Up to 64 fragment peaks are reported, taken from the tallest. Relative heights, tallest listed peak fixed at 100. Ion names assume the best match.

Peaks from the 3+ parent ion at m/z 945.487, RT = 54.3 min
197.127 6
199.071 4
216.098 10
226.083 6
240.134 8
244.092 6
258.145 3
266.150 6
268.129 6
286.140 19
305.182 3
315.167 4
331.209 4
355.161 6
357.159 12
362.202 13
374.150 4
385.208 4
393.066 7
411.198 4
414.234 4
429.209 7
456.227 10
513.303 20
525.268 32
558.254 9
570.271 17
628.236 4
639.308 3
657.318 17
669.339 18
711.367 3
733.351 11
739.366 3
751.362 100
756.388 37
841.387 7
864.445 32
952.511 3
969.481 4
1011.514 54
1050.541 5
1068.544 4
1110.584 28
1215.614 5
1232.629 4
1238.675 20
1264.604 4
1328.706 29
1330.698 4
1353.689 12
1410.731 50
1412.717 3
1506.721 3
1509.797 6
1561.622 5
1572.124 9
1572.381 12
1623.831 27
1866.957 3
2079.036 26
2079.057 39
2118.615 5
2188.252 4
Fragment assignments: 305.182 is y3 +GTK, 362.202 is y4 +G, 525.268 is y5 +Y, 751.362 is y7 +PE, 864.445 is y8 +L, 1011.514 is y9 +F, 1110.584 is y10 +V, 1238.675 is y11 +K, 1353.689 is y12 +D, 1410.731 is y13 +G, 1509.797 is y14 +V, 1623.831 is y15 +N, 2079.057 is y19, 244.092 is b2 +NE, 429.209 is b4 +KG, 558.254 is b5 +E, 657.318 is b6 +V, 756.388 is b7 +V, 952.511 is b9 +PV, 733.351 is y7-H2O, 226.083 is b2-H2O, 355.161 is b3-NH3, 411.198 is b4-H2O, 639.308 is b6-H2O, 739.366 is b7-NH3, 216.098 is a2, 197.127 is internal VP, 240.134 is internal EK-H2O, 258.145 is internal EK, 268.129 is internal GEV-H2O, 286.140 is internal GEV, 315.167 is internal EKG, 357.159 is internal PVC(+57.02), 374.150 is internal C(+57.02)VN, 385.208 is internal GEVV, 414.234 is internal KGEV, 456.227 is internal VPVC(+57.02), 570.271 is internal PVC(+57.02)VN, 669.339 is internal PVC(+57.02)VNV
Peptide call: NEKGEVVPVC(+57.02)VNVGDKVFLPEYGGTK (confidence 99%)
PTMs: carbamidomethylation on C10
Calculated monoisotopic mass: 2833.4320 Da
Share of listed intensity explained: 78%
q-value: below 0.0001
Observed mass: 2833.439 Da
Order not shown by the fragments: N1-E2, K3-G4, P8-V9, C10-V11, P20-E21, G24-K26

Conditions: Source organism: Schistosoma mansoni. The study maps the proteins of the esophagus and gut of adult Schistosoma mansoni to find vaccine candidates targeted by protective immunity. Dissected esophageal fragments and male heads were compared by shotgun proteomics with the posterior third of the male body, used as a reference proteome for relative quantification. Experimental condition: material: esophageal fragment; time: adult, 45 days after mouse infection. The sample was digested using trypsin.